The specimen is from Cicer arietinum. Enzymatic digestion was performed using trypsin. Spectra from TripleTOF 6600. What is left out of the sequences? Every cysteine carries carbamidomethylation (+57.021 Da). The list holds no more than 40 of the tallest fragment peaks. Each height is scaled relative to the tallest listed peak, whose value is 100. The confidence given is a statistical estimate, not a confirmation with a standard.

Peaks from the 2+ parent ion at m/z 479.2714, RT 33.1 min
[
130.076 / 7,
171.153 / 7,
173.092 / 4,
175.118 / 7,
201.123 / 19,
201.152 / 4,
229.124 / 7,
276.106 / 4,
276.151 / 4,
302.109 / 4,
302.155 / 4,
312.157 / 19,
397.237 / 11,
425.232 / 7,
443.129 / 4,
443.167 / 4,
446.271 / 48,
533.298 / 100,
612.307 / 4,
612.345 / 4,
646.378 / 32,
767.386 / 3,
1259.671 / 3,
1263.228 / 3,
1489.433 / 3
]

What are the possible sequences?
{"(-17.03)-QSILSSIAR": "confident, 99%"}

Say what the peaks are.
175.118 [y1], 201.123 [int. SI], 229.124 [y2-NH3], 312.157 [b3], 425.232 [b4], 446.271 [y4], 533.298 [y5], 646.378 [y6]

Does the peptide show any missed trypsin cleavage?
No.

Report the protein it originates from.
Alpha-glucan water dikinase, chloroplastic isoform X1 (LOC101506240, A0A3Q7YGP6), residues 1452 to 1460.

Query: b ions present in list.
b3 and b4.

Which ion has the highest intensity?
The ion y5 gives the peak at m/z 533.298; it corresponds to the last 5 residues (SSIAR), charge 1+.